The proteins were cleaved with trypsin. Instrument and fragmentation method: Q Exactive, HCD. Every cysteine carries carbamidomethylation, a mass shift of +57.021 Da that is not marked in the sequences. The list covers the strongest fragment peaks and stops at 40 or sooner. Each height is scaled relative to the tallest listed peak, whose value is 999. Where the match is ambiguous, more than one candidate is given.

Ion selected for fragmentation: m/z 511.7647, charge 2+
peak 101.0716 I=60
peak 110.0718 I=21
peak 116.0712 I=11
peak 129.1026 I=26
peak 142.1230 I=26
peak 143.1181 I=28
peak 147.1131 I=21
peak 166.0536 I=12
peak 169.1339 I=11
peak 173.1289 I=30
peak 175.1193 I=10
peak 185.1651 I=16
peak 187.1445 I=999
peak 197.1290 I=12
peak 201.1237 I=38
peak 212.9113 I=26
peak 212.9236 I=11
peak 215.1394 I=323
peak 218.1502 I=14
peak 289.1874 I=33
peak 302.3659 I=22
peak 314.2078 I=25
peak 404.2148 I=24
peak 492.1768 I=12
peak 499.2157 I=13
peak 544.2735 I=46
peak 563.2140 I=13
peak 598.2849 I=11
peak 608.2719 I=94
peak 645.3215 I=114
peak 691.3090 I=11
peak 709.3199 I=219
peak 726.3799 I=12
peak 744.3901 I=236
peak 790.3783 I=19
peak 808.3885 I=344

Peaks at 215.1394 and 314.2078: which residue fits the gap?
That is a gap of 99.0684, so it matches valine (V) (residue mass 99.0684).

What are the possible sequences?
TIVTGM(ox)DAAK (0.99)

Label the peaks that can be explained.
129.1026 (y1-18); 147.1131 (y1); 187.1445 (a2); 197.1290 (b2-18); 201.1237 (y2-17); 215.1394 (b2); 218.1502 (y2); 289.1874 (y3); 314.2078 (b3); 404.2148 (y4); 544.2735 (y6-64); 608.2719 (y6); 645.3215 (y7-64); 691.3090 (y7-18); 709.3199 (y7); 744.3901 (y8-64); 790.3783 (y8-18); 808.3885 (y8)